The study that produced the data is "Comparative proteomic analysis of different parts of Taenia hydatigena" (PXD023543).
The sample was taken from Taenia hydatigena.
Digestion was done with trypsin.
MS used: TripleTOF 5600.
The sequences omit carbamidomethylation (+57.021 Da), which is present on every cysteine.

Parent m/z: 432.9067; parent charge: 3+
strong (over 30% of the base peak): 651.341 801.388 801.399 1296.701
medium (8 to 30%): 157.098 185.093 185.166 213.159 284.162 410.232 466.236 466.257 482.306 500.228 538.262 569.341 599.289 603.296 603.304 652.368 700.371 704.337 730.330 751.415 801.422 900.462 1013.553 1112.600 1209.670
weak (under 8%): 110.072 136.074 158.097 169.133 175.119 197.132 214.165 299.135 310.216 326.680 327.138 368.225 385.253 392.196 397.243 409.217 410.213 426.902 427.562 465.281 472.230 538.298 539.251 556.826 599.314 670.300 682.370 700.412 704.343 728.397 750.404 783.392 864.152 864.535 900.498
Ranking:
1. SPVLVPTHGSFR [99%]
Chemical formula: C59H93N17O16 | Measured neutral mass: 1295.698 Da | Order taken from the database: S10-F11
Peak annotations: p (1296.701), y7 (801.399), y8 (900.462), y11 (1209.670), y10 (1112.600), y9 (1013.553), a2 (157.098), b3 (284.162), b2 (185.093), y4 (466.236), y5 (603.296), y3 (409.217), imm(H) (110.072), y3-NH3 (392.196), y1 (175.119), y7-H2O (783.392), b4 (397.243), y6 (704.343), p-H2O^3 (426.902)
Likely co-fragmented peptide: HAAGYVMSPPIR/3 at m/z 433.56, with y3 (385.253), y4 (482.306), y5 (569.341), b6 (599.289), b7 (730.330)